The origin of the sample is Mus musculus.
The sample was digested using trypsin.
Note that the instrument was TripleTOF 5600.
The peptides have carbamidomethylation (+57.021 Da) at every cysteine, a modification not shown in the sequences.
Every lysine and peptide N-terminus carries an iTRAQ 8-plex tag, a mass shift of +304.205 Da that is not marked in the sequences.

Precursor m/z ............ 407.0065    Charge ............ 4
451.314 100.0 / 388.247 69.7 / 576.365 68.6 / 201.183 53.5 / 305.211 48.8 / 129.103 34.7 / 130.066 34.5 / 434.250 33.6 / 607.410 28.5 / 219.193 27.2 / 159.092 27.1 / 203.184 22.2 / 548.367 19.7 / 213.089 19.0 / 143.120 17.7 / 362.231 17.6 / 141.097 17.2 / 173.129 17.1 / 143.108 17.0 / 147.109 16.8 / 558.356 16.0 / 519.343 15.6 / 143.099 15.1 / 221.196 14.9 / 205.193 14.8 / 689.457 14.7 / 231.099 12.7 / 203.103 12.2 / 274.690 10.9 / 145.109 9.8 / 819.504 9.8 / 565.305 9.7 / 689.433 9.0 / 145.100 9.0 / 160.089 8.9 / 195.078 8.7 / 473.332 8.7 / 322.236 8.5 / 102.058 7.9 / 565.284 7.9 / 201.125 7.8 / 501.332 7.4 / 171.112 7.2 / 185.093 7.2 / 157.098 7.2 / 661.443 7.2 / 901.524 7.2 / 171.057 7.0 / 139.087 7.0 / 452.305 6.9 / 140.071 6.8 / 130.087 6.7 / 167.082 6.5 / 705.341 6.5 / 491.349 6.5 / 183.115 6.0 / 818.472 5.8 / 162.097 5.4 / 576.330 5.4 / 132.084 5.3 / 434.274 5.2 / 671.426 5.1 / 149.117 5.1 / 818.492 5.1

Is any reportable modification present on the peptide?
No reportable modification.

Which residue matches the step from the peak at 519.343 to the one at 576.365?
Taking the difference yields 57.022, in agreement with glycine (G), residue mass 57.021.

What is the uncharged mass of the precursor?
Neutral mass: 1623.997 Da; formula: (m/z − 1.00728) × 4.

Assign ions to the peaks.
intact tag 305.21
y1 451.31
a2 491.35
b2-H2O 501.33
b2 519.34
a3 548.37
b3-H2O 558.36
b3 576.37
y3 607.41
b4 689.46
b5 818.49
b6-H2O 901.52

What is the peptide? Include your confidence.
TIGLETVGVK (confidence 99%)

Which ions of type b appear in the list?
b2, b3, b4 and b5.